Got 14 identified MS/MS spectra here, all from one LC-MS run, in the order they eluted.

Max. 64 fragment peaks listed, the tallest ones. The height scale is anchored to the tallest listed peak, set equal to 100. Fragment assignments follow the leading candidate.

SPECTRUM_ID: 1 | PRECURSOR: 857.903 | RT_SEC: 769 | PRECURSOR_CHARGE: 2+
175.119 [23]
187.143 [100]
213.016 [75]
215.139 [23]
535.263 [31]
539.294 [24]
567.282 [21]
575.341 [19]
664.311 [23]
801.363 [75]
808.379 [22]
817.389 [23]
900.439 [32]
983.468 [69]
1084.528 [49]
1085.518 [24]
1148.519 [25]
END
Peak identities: 175.119 (y1); 535.263 (y4); 664.311 (y5); 801.363 (y6); 900.439 (y7); 1148.519 (y9); 215.139 (b2); 567.282 (b5); 983.468 (y8-CH4SO); 187.143 (a2); 539.294 (a5)
Putative peptide: TITNHTM[+15.9949]VHEQMTR - 0.99
Measured neutral mass: 1713.791 Da

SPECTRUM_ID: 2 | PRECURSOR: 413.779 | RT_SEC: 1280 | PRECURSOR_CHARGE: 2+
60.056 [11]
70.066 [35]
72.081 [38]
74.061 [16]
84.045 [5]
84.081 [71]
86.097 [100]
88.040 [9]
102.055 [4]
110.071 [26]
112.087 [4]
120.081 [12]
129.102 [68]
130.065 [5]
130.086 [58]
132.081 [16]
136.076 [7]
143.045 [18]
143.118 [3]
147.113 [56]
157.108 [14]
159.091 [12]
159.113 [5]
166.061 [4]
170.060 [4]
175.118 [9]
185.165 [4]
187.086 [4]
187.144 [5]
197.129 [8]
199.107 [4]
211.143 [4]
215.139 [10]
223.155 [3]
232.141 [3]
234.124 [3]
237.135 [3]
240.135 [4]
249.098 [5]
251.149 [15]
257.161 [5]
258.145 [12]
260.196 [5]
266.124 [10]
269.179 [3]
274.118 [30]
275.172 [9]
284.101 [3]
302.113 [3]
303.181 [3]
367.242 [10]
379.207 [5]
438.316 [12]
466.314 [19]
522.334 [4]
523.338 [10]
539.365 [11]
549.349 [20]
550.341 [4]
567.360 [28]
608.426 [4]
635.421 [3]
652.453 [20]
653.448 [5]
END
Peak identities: 147.113 (y1); 260.196 (y2); 367.242 (b3); 466.314 (b4); 567.360 (b5); 129.102 (y1-H2O); 130.086 (y1-NH3); 237.135 (b2-NH3); 549.349 (b5-H2O); 550.341 (b5-NH3); 438.316 (a4); 539.365 (a5); 187.144 (internal TL-CO); 197.129 (internal TL-H2O); 211.143 (internal PL); 215.139 (internal TL); 70.066 (Imm-P); 72.081 (Imm-V); 74.061 (Imm-T); 84.081 (Imm-K-NH3); 86.097 (Imm-L/I); 112.087 (Imm-R-NH3)
Putative peptide: RPLVTLK - 0.85
Measured neutral mass: 825.543 Da

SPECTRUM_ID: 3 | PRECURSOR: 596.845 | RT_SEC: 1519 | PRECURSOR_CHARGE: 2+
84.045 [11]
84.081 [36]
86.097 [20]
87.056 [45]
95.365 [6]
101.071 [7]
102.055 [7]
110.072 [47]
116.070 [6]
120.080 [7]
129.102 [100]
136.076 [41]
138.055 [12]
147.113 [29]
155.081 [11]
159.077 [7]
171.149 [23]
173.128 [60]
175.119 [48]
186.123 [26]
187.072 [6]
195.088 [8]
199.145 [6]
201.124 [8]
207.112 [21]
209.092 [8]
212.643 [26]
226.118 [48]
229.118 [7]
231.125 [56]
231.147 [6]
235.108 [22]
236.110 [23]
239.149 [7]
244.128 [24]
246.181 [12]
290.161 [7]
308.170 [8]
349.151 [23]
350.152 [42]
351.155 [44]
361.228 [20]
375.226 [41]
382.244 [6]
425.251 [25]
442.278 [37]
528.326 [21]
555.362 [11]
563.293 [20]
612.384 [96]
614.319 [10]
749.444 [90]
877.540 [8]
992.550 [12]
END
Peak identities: 175.119 (y1); 442.278 (y4); 555.362 (y5); 612.384 (y6); 749.444 (y7); 375.226 (y7 2+); 877.540 (y8); 201.124 (b2); 425.251 (y4-NH3); 563.293 (b5-H2O); 173.128 (a2); 308.170 (internal HGL); 84.081 (Imm-K-NH3); 86.097 (Imm-L/I); 110.072 (Imm-H)
Putative peptide: SIDKHGLPGLR - 0.99
Measured neutral mass: 1191.675 Da

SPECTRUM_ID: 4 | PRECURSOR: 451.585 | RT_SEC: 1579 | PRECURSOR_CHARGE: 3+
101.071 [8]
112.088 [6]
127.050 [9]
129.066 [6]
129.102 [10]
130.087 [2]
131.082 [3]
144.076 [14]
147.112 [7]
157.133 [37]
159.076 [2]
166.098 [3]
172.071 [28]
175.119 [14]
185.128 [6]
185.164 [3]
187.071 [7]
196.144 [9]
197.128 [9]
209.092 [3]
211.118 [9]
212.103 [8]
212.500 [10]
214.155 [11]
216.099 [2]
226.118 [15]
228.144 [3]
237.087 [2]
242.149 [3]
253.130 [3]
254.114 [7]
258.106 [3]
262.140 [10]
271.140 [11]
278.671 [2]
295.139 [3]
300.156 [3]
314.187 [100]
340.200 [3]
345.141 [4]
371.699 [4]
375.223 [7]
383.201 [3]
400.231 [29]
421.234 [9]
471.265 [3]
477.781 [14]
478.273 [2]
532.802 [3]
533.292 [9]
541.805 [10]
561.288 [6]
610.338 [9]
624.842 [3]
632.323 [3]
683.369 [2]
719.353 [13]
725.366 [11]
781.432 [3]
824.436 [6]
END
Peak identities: 175.119 (y1); 400.231 (y4); 278.671 (y5 2+); 314.187 (y6 2+); 371.699 (y7 2+); 421.234 (y8 2+); 477.781 (y9 2+); 541.805 (y10 2+); 172.071 (b2); 271.140 (b3); 383.201 (y4-NH3); 610.338 (y6-NH3); 725.366 (y7-NH3); 824.436 (y8-NH3); 532.802 (y10-H2O 2+); 533.292 (y10-NH3 2+); 253.130 (b3-H2O); 254.114 (b3-NH3); 144.076 (a2); 129.066 (internal AG); 159.076 (internal DA-CO); 187.071 (internal DA); 214.155 (internal QL-CO); 226.118 (internal PAG); 228.144 (internal AR); 242.149 (internal QL); 101.071 (Imm-Q); 112.088 (Imm-R-NH3)
Putative peptide: NGVQLVDARPAGR - 0.99
Measured neutral mass: 1351.733 Da

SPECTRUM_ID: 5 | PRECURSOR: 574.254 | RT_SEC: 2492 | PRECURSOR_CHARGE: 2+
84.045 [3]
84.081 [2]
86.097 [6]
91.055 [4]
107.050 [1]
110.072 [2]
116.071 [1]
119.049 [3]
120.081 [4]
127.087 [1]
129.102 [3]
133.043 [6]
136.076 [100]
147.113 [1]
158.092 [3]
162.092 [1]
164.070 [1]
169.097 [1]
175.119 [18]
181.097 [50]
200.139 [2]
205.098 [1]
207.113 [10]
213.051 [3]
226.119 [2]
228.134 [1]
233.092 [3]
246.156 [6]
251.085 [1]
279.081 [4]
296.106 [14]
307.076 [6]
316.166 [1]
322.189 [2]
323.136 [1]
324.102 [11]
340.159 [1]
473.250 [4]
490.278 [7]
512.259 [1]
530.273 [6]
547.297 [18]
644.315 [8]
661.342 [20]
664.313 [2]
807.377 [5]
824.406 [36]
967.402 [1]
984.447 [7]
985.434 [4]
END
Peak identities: 175.119 (y1); 322.189 (y2); 490.278 (y4); 547.297 (y5); 661.342 (y6); 824.406 (y7); 324.102 (b2); 158.092 (y1-NH3); 473.250 (y4-NH3); 530.273 (y5-NH3); 644.315 (y6-NH3); 807.377 (y7-NH3); 967.402 (y8-NH3); 296.106 (a2); 169.097 (internal PA); 226.119 (internal GPA); 316.166 (internal PAF); 340.159 (internal NGPA); 120.081 (Imm-F); 133.043 (Imm-C(cam)); 136.076 (Imm-Y)
Putative peptide: YC[+57.0215]YNGPAFR - 0.99
Measured neutral mass: 1146.493 Da

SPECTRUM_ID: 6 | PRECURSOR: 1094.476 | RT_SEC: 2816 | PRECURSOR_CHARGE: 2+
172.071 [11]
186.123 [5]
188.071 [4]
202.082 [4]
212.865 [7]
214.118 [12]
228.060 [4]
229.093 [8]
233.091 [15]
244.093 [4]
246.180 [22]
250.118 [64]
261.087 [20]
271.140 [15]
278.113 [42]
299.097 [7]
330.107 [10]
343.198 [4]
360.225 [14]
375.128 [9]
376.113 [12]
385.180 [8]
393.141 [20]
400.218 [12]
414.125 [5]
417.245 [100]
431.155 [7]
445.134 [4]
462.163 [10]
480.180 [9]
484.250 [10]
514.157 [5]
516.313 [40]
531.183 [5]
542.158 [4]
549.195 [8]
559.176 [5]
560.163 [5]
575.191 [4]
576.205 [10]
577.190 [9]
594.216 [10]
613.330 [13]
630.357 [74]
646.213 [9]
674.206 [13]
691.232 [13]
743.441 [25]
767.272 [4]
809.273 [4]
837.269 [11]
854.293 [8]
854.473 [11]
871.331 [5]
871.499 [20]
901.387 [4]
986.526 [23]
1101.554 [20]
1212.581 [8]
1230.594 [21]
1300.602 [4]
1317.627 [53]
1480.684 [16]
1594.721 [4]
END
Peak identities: 246.180 (y2); 360.225 (y3); 417.245 (y4); 516.313 (y5); 630.357 (y6); 743.441 (y7); 871.499 (y8); 986.526 (y9); 1101.554 (y10); 1230.594 (y11); 1317.627 (y12); 1480.684 (y13); 1594.721 (y14); 278.113 (b2); 393.141 (b3); 594.216 (b5); 343.198 (y3-NH3); 400.218 (y4-NH3); 613.330 (y6-NH3); 854.473 (y8-NH3); 1212.581 (y11-H2O); 1300.602 (y12-NH3); 261.087 (b2-NH3); 375.128 (b3-H2O); 376.113 (b3-NH3); 462.163 (b4-H2O); 576.205 (b5-H2O); 577.190 (b5-NH3); 691.232 (b6-NH3); 854.293 (b7-NH3); 250.118 (a2); 172.071 (internal GN); 186.123 (internal NV-CO); 202.082 (internal SN); 214.118 (internal NV); 229.093 (internal NN); 244.093 (internal DQ); 271.140 (internal NVG); 385.180 (internal NVGN)
Putative peptide: NYDSNNYSEDDQINVGNVK - 0.99
Measured neutral mass: 2186.937 Da

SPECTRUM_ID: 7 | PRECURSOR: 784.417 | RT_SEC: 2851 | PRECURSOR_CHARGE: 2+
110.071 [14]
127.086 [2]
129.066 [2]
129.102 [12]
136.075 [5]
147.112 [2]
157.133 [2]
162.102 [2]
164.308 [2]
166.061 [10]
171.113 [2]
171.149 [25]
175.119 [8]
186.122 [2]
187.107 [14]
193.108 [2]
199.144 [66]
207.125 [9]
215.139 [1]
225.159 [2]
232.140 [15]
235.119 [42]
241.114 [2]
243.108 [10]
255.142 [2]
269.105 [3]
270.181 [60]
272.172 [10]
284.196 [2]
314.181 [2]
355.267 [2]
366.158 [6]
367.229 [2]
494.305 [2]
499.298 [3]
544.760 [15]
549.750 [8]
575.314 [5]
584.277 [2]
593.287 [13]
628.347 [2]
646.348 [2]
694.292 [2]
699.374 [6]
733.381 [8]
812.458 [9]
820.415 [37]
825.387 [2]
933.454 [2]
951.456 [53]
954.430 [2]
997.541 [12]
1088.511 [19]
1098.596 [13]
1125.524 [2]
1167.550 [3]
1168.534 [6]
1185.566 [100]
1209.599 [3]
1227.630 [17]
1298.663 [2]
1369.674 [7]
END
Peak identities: 175.119 (y1); 232.140 (y2); 575.314 (y5); 646.348 (y6); 733.381 (y7); 820.415 (y8); 951.456 (y9); 1088.511 (y10); 544.760 (y10 2+); 1185.566 (y11); 593.287 (y11 2+); 199.144 (b2); 270.181 (b3); 1167.550 (y11-H2O); 1168.534 (y11-NH3); 584.277 (y11-H2O 2+); 171.149 (a2); 171.113 (internal VA); 207.125 (internal PH-CO); 215.139 (internal TI); 235.119 (internal PH); 269.105 (internal HM); 284.196 (internal VAL); 366.158 (internal PHM); 110.071 (Imm-H)
Putative peptide: VVALPHMSSATIEGR - 0.99
Measured neutral mass: 1566.819 Da

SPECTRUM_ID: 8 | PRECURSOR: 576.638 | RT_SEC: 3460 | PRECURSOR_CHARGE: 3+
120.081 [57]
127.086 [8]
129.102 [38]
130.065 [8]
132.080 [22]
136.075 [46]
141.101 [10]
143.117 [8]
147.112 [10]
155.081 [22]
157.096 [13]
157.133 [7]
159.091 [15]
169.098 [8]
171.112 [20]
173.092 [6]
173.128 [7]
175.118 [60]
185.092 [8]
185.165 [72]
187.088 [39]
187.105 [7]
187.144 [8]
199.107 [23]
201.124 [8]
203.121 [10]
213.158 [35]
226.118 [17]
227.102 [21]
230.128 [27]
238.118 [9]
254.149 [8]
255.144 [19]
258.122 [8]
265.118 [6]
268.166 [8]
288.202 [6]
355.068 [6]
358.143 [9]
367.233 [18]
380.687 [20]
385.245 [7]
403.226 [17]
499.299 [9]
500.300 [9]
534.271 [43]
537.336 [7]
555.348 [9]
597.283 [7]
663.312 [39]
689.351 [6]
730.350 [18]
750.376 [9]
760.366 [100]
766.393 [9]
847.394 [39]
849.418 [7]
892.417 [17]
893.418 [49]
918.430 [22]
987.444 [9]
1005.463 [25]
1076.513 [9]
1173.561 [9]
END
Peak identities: 175.118 (y1); 403.226 (y3); 847.394 (y7); 918.430 (y8); 1005.463 (y9); 1076.513 (y10); 1173.561 (y11); 213.158 (b2); 385.245 (b4); 555.348 (b6); 987.444 (y9-H2O); 367.233 (b4-H2O); 537.336 (b6-H2O); 185.165 (a2); 226.118 (internal GPA); 268.166 (internal LGP)
Putative peptide: IVATLGPASAAPEM[+15.9949]VER - 0.85 or IVATLGPASAAP[+15.9949]EMVER - 0.15
The site of the modification is ambiguous.
Measured neutral mass: 1726.892 Da

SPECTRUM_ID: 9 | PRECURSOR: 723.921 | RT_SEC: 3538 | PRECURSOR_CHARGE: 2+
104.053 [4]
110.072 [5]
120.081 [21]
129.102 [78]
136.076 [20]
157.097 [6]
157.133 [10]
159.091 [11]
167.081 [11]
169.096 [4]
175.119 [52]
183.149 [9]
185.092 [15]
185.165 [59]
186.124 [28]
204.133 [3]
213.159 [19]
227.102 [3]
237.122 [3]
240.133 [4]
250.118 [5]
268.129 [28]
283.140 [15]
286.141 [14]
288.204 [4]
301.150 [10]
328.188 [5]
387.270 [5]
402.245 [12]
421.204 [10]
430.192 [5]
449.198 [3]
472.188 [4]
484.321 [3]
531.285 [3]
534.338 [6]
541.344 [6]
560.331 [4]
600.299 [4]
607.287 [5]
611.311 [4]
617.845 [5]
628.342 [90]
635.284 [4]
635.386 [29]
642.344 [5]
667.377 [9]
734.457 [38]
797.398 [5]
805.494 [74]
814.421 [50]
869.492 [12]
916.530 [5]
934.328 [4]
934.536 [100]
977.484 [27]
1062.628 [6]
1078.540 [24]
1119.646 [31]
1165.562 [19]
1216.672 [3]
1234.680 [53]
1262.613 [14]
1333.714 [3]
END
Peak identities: 175.119 (y1); 387.270 (y3); 534.338 (y4); 635.386 (y5); 734.457 (y6); 805.494 (y7); 934.536 (y8); 1062.628 (y9); 1119.646 (y10); 560.331 (y10 2+); 1234.680 (y11); 617.845 (y11 2+); 667.377 (y12 2+); 213.159 (b2); 328.188 (b3); 642.344 (b6); 916.530 (y8-H2O); 1216.672 (y11-H2O); 628.342 (b12-NH3 2+); 185.165 (a2); 186.124 (internal GK); 301.150 (internal DGK); 430.192 (internal DGKE); 120.081 (Imm-F)
Putative peptide: IVDGKEAVTFLVR - 0.99
Measured neutral mass: 1445.827 Da
Likely interfering peptide: IAPSTYWPEVQR (2+), giving 402.245 (y3); 531.285 (y4); 814.421 (y6); 977.484 (y7); 1165.562 (y9); 1262.613 (y10)

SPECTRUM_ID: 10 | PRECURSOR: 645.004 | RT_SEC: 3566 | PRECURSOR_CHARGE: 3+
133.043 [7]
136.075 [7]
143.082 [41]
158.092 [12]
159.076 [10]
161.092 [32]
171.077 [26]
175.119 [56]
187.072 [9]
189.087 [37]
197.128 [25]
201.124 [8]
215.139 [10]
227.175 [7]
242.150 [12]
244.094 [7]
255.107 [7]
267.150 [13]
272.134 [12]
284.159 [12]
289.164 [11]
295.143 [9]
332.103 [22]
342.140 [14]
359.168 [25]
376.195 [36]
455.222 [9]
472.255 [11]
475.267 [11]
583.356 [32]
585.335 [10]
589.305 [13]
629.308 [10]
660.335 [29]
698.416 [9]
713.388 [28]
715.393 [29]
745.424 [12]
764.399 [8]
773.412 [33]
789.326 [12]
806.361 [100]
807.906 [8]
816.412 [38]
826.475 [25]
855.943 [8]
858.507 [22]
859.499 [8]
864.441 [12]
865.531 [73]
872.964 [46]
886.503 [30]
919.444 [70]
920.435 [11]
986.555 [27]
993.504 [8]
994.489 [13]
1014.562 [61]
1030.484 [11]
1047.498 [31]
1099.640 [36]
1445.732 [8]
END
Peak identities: 175.119 (y1); 289.164 (y2); 376.195 (y3); 475.267 (y4); 589.305 (y5); 806.361 (y7); 919.444 (y8); 1047.498 (y9); 715.393 (y12 2+); 816.412 (y14 2+); 872.964 (y15 2+); 189.087 (b2); 660.335 (b6); 773.412 (b7); 886.503 (b8); 1014.562 (b9); 158.092 (y1-NH3); 272.134 (y2-NH3); 359.168 (y3-NH3); 629.308 (y6-NH3); 789.326 (y7-NH3); 1030.484 (y9-NH3); 764.399 (y13-NH3 2+); 807.906 (y14-NH3 2+); 864.441 (y15-NH3 2+); 171.077 (b2-H2O); 284.159 (b3-H2O); 161.092 (a2); 745.424 (a7); 858.507 (a8); 197.128 (internal TL-H2O); 201.124 (internal LS); 215.139 (internal TL); 227.175 (internal LI); 242.150 (internal IQ); 332.103 (internal C[+57.0215]GN); 472.255 (internal LSDR); 133.043 (Imm-C(cam))
Putative peptide: STLSDRLIQLC[+57.0215]GNVSNR - 0.99
Measured neutral mass: 1931.990 Da

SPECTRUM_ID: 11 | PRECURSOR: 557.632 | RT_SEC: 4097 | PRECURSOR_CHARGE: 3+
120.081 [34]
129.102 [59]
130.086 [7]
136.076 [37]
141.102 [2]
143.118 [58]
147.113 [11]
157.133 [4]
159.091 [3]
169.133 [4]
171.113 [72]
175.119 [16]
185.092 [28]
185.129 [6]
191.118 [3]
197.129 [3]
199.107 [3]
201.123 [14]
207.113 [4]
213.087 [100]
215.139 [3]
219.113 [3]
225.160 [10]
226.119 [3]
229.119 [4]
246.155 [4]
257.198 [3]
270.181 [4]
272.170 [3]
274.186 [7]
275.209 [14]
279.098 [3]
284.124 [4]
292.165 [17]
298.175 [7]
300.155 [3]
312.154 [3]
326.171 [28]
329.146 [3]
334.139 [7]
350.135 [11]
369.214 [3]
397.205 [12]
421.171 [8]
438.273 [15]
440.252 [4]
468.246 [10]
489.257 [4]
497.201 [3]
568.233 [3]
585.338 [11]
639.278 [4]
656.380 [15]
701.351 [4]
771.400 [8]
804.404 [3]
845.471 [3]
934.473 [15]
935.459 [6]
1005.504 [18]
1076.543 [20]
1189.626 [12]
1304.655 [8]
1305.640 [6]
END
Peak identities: 147.113 (y1); 275.209 (y2); 438.273 (y3); 585.338 (y4); 656.380 (y5); 771.400 (y6); 934.473 (y7); 1005.504 (y8); 1076.543 (y9); 1189.626 (y10); 1304.655 (y11); 701.351 (y12 2+); 171.113 (b2); 270.181 (b3); 129.102 (y1-H2O); 130.086 (y1-NH3); 257.198 (y2-H2O); 143.118 (a2); 157.133 (internal IA-CO); 169.133 (internal VP-CO); 185.092 (internal PD-CO); 185.129 (internal IA); 191.118 (internal AF-CO); 197.129 (internal VP); 201.123 (internal DI-CO); 213.087 (internal PD); 219.113 (internal AF); 229.119 (internal DI); 279.098 (internal YD); 292.165 (internal YK); 300.155 (internal DIA); 312.154 (internal VPD); 326.171 (internal PDI); 334.139 (internal DAF); 350.135 (internal AYD); 397.205 (internal PDIA); 421.171 (internal AAYD); 468.246 (internal PDIAA); 497.201 (internal YDAF); 120.081 (Imm-F); 136.076 (Imm-Y)
Putative peptide: VAVPDIAAYDAFYKK - 0.99
Measured neutral mass: 1669.874 Da

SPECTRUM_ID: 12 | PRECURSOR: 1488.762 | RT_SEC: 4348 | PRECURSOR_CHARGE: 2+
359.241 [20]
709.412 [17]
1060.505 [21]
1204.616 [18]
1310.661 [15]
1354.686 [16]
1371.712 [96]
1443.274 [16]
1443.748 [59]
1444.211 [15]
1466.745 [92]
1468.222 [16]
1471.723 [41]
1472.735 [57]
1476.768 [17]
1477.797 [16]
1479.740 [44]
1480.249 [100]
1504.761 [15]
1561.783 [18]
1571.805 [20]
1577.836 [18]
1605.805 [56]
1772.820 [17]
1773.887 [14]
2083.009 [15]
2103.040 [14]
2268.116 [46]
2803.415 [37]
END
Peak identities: 359.241 (y3); 1060.505 (y9); 1371.712 (y12); 1472.735 (y13); 1571.805 (y14); 2083.009 (y18); 2268.116 (y20); 1310.661 (y23 2+); 709.412 (b6); 1204.616 (b10); 1504.761 (b13); 1605.805 (b14); 1354.686 (y12-NH3); 1476.768 (a13); 1479.740 (p-H2O 2+); 1480.249 (p-NH3 2+)
Putative peptide: WVAPVRGQYFSNVTPITGQQVC[+57.0215]EIAR - 0.90
Measured neutral mass: 2975.509 Da

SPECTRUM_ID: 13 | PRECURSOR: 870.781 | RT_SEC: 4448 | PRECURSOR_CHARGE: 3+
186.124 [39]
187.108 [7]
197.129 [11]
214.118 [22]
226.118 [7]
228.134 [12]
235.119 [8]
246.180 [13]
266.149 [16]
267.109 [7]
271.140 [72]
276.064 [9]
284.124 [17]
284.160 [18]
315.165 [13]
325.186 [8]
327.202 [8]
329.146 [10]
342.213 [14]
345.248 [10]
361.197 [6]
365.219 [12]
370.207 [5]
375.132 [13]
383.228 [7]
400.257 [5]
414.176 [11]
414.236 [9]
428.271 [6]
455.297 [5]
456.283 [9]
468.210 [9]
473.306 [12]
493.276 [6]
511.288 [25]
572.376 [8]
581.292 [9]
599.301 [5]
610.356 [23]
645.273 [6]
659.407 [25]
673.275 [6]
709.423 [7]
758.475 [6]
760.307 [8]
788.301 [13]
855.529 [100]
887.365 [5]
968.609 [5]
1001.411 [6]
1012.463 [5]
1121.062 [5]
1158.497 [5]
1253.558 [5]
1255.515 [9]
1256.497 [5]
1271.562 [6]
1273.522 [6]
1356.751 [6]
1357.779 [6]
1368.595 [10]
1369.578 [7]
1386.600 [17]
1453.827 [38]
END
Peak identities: 246.180 (y2); 345.248 (y3); 473.306 (y4); 572.376 (y5); 659.407 (y6); 758.475 (y7); 855.529 (y8); 428.271 (y8 2+); 968.609 (y9); 1453.827 (y14); 1121.062 (y20 2+); 271.140 (b3); 370.207 (b4); 455.297 (y4-H2O); 456.283 (y4-NH3); 468.210 (b5-NH3); 342.213 (a4); 186.124 (internal VN-CO); 187.108 (internal VS); 197.129 (internal PV); 214.118 (internal VN); 228.134 (internal VQ); 235.119 (internal HP); 266.149 (internal PVS-H2O); 267.109 (internal EH); 276.064 (internal DC[+57.0215]); 284.124 (internal PGE); 284.160 (internal PVS); 315.165 (internal SVQ); 327.202 (internal VQV); 329.146 (internal NVD); 375.132 (internal VDC[+57.0215]); 383.228 (internal PVSV); 414.176 (internal FEH); 414.236 (internal VSVQ); 511.288 (internal PVSVQ); 599.301 (internal PGETTI); 610.356 (internal PVSVQV)
Putative peptide: GVNVDC[+57.0215]VFEHPGETTIPVSVQVVK - 0.99
Measured neutral mass: 2609.321 Da

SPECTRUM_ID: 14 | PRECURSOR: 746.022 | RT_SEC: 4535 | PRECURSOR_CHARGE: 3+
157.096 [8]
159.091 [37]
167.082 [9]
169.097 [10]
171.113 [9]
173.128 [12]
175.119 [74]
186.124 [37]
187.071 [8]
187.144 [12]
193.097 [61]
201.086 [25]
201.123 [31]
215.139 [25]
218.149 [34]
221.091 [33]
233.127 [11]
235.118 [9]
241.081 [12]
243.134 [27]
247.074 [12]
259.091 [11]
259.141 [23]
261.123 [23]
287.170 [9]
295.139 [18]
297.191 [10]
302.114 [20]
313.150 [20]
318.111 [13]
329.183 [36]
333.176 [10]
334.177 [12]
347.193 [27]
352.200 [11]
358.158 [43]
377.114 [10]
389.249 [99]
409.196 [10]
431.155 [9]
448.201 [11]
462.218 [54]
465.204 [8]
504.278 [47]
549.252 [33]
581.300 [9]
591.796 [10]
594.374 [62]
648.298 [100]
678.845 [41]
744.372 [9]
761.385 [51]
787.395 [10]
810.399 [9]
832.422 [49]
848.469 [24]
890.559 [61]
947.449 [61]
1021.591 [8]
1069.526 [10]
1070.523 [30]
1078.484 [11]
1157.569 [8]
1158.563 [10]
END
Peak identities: 218.149 (y2); 347.193 (y3); 462.218 (y4); 648.298 (y5); 761.385 (y6); 832.422 (y7); 947.449 (y8); 1078.484 (y9); 186.124 (b2); 287.170 (b3); 787.395 (b8); 1158.563 (b11); 201.123 (y2-NH3); 329.183 (y3-H2O); 169.097 (b2-NH3); 581.300 (b6-H2O); 295.139 (internal PSQ-H2O); 313.150 (internal PSQ); 318.111 (internal MDA); 431.155 (internal WDE); 159.091 (Imm-W)
Putative peptide: GKTPSQSTLEEMDALWDEAK - 0.99
Measured neutral mass: 2235.044 Da

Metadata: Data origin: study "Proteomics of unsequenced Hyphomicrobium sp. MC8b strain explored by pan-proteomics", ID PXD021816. The analysed material came from Hyphomicrobium sp. MC8b. The enzyme used for digestion was trypsin. Instrument used: Q Exactive HF.